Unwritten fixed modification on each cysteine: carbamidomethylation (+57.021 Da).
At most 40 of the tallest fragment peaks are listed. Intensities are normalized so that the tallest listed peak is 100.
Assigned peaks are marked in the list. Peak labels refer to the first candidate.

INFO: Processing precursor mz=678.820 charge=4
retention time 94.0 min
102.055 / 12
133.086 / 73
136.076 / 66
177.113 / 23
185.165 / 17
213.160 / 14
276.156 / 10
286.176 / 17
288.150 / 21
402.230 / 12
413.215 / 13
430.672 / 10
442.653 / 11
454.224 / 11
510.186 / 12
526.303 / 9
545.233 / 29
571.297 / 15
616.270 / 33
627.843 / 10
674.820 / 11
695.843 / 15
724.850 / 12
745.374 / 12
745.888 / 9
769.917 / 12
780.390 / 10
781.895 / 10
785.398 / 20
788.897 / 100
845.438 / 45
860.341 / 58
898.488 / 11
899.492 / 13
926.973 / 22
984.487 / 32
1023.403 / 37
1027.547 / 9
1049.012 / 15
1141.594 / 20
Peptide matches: unknown
Neutral mass: 2711.251 Da

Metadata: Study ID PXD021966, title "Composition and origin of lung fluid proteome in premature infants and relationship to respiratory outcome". Derived from Homo sapiens. Experimental condition: material: tracheal aspirate; clinical group: intubated premature infant with lung injury. The digesting enzyme was trypsin. Mass spectrometer: Q Exactive. Fragmentation method: HCD.